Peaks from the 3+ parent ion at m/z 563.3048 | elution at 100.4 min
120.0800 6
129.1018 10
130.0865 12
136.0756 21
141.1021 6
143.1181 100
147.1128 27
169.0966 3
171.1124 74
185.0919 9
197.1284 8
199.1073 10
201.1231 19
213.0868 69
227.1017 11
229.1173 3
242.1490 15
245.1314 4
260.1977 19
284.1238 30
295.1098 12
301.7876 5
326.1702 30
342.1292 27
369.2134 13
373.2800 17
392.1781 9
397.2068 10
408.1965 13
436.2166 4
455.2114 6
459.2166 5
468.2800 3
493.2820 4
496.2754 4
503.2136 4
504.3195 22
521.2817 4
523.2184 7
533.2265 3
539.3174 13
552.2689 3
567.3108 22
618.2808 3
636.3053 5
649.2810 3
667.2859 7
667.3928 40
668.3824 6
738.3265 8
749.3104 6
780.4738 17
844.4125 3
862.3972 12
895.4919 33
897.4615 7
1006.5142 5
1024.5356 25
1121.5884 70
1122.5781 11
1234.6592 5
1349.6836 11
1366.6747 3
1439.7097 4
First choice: GLAPDLPEDLYMLIK - 99%
PTMs: none; Error: +1.4 ppm; Intensity explained: 83%
Explained peaks: {"147.1128": "y1", "260.1977": "y2", "373.2800": "y3", "504.3195": "y4", "780.4738": "y6", "895.4919": "y7", "1024.5356": "y8", "1121.5884": "y9", "1234.6592": "y10", "1349.6836": "y11", "171.1124": "b2", "242.1490": "b3", "567.3108": "b6", "129.1018": "y1-H2O", "130.0865": "y1-NH3", "1006.5142": "y8-H2O", "436.2166": "b5-H2O", "143.1181": "a2", "539.3174": "a6", "141.1021": "AP-CO internal", "169.0966": "AP internal", "185.0919": "PD-CO internal", "199.1073": "PE-CO internal", "201.1231": "DL-CO internal", "213.0868": "PD internal", "227.1017": "PE internal", "229.1173": "DL internal", "245.1314": "ML internal", "284.1238": "APD internal", "295.1098": "YM internal", "326.1702": "PDL internal", "342.1292": "PED internal", "392.1781": "DLY internal", "397.2068": "LAPD internal", "408.1965": "LYM internal", "455.2114": "DLPE internal", "521.2817": "LYML internal", "523.2184": "DLYM internal", "552.2689": "PDLPE internal", "749.3104": "PEDLYM internal", "136.0756": "Imm-Y"}

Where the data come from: The biological material was derived from Sordaria macrospora. Sample details: strain: R19027 (wild type); genotype: wild type; genome: PRJNA391581; material: mycelium; time: 7 days; medium: BMM liquid medium; method: trypsin digestion, pH 8. Proteins were digested with trypsin.